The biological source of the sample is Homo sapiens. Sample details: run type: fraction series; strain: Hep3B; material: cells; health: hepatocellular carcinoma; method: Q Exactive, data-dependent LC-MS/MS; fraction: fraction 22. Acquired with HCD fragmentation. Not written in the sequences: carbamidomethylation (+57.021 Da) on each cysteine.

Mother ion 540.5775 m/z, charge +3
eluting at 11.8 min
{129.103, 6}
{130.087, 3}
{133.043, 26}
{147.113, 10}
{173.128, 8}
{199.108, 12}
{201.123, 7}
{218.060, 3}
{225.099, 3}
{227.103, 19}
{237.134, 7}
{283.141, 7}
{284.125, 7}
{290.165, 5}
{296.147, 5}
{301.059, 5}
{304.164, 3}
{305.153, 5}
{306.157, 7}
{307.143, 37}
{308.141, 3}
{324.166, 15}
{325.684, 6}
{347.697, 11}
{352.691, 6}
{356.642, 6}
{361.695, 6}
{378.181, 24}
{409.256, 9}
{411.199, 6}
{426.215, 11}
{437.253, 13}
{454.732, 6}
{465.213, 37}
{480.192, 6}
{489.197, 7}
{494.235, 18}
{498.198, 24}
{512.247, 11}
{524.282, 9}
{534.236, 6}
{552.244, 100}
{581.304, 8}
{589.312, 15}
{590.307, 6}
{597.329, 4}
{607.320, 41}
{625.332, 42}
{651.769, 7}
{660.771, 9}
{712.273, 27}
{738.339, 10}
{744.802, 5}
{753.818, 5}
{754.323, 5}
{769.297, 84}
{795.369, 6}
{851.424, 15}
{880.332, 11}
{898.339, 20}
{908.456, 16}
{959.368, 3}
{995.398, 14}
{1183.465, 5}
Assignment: ISVHSTPEGCSSACK
Estimated probability: 99%
Elemental formula: C64H106N20O25S2
Calculated monoisotopic mass: 1618.7079 Da
Precursor mass error: +1.7 ppm
Explained intensity: 84%
Residues whose order the peaks leave open: none
Ions assigned: 147.113 is y1; 307.143 is y2; 378.181 is y3; 465.213 is y4; 552.244 is y5; 712.273 is y6; 356.642 is y6²⁺; 769.297 is y7; 898.339 is y8; 995.398 is y9; 498.198 is y9²⁺; 1183.465 is y11; 660.771 is y12²⁺; 753.818 is y14²⁺; 201.123 is b2; 437.253 is b4; 524.282 is b5; 625.332 is b6; 361.695 is b7²⁺; 851.424 is b8; 426.215 is b8²⁺; 908.456 is b9; 454.732 is b9²⁺; 129.103 is y1-H2O; 130.087 is y1-NH3; 534.236 is y5-H2O; 880.332 is y8-H2O; 489.197 is y9-H2O²⁺; 651.769 is y12-H2O²⁺; 607.320 is b6-H2O; 304.164 is b6-H2O²⁺; 352.691 is b7-H2O²⁺; 173.128 is a2; 409.256 is a4; 199.108 is TP internal; 218.060 is GC internal; 225.099 is HS internal; 227.103 is PE internal; 237.134 is VH internal; 284.125 is PEG internal; 306.157 is SVH-H2O internal; 324.166 is SVH internal; 411.199 is SVHS internal; 133.043 is immonium C(cam); 754.323 is y14²⁺ isotope